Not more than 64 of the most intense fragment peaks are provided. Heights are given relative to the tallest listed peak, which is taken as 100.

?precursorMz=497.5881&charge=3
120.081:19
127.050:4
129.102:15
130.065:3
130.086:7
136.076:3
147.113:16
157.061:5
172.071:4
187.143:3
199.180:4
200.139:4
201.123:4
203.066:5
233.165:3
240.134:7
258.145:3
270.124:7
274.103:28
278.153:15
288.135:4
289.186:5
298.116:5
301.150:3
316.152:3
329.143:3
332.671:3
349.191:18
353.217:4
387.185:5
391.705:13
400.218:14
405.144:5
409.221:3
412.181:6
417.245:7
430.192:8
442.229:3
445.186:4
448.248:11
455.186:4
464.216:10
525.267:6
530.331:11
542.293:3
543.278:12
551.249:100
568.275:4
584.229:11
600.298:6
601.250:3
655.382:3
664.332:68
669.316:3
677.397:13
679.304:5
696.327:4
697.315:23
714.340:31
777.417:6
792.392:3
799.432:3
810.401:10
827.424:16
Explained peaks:
129.102: y1-H2O
130.086: y1-NH3
147.113: y1
172.071: internal GN
201.123: internal IS
203.066: internal SD
240.134: internal KE-H2O
258.145: internal KE
274.103: internal SDA
278.153: y2
301.150: b3
316.152: internal ISD
332.671: y6(2+)
349.191: y3
387.185: internal ISDA
405.144: internal SDAM
412.181: b4-H2O
430.192: b4
464.216: y4
525.267: b5-H2O
543.278: b5
551.249: y5
600.298: b6
664.332: y6
696.327: b7-H2O
697.315: b7-NH3
714.340: b7
777.417: y7
799.432: a8
810.401: b8-NH3
827.424: b8
ID: GDKEIGNIISDAMK (99%)
Chemical formula: C62H107N17O23S | Monoisotopic mass: 1489.7446 Da | Precursor error: -1.5 ppm | Cleavages seen: 11 of 13 | Protein: 60 kDa heat shock protein, mitochondrial (HSPD1, P10809) | Position in protein: 178-191 | Observed mass: 1489.742 Da | Residues the ladder does not order: G1-K3

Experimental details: Derived from Homo sapiens. Acquired with HCD fragmentation.